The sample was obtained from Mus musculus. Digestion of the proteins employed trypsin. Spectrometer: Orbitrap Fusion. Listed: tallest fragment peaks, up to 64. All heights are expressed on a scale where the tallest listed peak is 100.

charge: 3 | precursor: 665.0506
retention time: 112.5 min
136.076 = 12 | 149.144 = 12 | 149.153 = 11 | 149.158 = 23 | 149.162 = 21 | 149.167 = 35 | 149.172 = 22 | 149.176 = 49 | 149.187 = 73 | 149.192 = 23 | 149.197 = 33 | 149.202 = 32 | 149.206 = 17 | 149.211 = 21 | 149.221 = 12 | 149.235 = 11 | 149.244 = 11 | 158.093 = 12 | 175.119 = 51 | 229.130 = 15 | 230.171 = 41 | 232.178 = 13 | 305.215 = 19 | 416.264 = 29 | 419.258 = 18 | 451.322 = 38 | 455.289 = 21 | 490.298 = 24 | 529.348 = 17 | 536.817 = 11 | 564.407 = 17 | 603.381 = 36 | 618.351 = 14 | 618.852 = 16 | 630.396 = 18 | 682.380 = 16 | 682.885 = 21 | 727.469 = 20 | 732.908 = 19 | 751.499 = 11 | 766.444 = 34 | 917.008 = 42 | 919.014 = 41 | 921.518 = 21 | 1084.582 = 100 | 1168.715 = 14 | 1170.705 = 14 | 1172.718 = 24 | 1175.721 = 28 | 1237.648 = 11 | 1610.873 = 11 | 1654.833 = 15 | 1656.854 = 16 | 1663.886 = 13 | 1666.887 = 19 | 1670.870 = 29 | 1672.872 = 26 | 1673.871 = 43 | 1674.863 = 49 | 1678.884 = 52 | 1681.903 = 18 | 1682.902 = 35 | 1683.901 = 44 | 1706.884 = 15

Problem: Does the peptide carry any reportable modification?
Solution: Yes, this peptide carries a TMTpro tag on the N-terminus and a TMTpro tag on K2.

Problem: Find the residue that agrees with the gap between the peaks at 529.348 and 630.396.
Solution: A residue mass of 101.048, that of threonine (T), matches the observed gap of 101.048.

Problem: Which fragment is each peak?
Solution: 175.119 (y1); 416.264 (y4); 529.348 (y5); 630.396 (y6); 921.518 (y8); 1084.582 (y9); 455.289 (b3^2); 536.817 (b4^2); 618.351 (b5^2); 682.380 (b6^2); 732.908 (b7^2); 158.093 (y1-NH3); 229.130 (y2-NH3); 136.076 (imm(Y)); 305.215 (cleaved tag); 618.852 (b5^2 M+1); 682.885 (b6^2 M+1)

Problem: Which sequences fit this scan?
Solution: (+304.21)-GK(+304.21)DYYQTLGLAR
Confidence: confident

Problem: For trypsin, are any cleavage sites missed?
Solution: 1, after K2.

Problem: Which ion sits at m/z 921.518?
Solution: Peak m/z 921.518 -> y8: the last 8 residues (YQTLGLAR), charge 1+.

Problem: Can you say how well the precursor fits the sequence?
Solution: Theoretical m/z = 665.0503, thus error = +0.5 ppm.

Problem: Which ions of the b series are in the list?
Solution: b3, b4, b5, b6 and b7.